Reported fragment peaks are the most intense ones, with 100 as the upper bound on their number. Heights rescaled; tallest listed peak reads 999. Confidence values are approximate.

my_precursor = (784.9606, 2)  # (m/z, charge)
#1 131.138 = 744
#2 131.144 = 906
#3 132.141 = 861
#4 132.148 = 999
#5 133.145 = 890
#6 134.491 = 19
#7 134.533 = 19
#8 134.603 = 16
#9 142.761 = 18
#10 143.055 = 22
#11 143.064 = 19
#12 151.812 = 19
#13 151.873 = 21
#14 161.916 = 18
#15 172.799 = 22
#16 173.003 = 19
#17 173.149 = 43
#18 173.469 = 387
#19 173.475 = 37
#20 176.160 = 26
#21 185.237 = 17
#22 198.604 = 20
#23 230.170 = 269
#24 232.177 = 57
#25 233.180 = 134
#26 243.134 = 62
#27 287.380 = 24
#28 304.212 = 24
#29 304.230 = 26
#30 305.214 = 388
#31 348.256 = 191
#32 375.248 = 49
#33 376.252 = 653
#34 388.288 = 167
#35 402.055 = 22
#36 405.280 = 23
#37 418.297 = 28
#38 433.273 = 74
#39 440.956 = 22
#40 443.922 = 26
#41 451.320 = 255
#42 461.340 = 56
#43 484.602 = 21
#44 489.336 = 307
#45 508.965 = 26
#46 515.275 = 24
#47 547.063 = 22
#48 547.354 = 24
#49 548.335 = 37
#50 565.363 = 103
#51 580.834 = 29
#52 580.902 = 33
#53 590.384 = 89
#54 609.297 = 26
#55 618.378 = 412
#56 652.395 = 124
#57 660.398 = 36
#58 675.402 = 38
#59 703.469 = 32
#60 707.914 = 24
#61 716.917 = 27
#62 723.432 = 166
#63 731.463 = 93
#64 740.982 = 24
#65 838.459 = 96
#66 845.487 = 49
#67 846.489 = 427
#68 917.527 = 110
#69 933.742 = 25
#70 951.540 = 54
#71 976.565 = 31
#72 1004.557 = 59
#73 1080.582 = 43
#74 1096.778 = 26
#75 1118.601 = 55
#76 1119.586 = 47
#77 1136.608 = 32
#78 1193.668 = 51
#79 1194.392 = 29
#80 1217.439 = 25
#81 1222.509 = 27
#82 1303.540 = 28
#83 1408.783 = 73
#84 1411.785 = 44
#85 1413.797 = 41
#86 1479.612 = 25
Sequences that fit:
- (itraq8)-ALELDASNK(itraq8) 0.99
PTMs: an iTRAQ 8-plex tag on the N-terminus and an iTRAQ 8-plex tag on K9 | Molecular formula: C54[13C]14H117N17[15N]2O22 | Matched intensity: 36% | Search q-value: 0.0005 | Protein: Heat shock protein STI1 (STI1, P15705) | Residues: 100-108 | Taxon: Saccharomyces cerevisiae
Peak labels:
ion	m/z
whole tag	305.214
a1	348.256
b1	376.252
y1	451.320
a2	461.340
b2	489.336
y2-H2O	547.354
y2-NH3	548.335
y2	565.363
a3	590.384
b3	618.378
y3	652.395
a4	703.469
y4	723.432
b4	731.463
y5	838.459
b5	846.489
b6	917.527
y6	951.540
a7	976.565
b7	1004.557
y7	1080.582
b8	1118.601
b8 isotope	1119.586
y8	1193.668

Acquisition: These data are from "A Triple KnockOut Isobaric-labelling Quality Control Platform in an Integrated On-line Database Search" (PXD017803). The material is from Saccharomyces cerevisiae. Yeast digests labelled with TMTpro following the SL-TMT protocol; analysed on Orbitrap Fusion/Fusion Lumos by real-time search SPS-MS3 or high-resolution MS2. Protease for the digest: trypsin. Peptide fragmentation: HCD.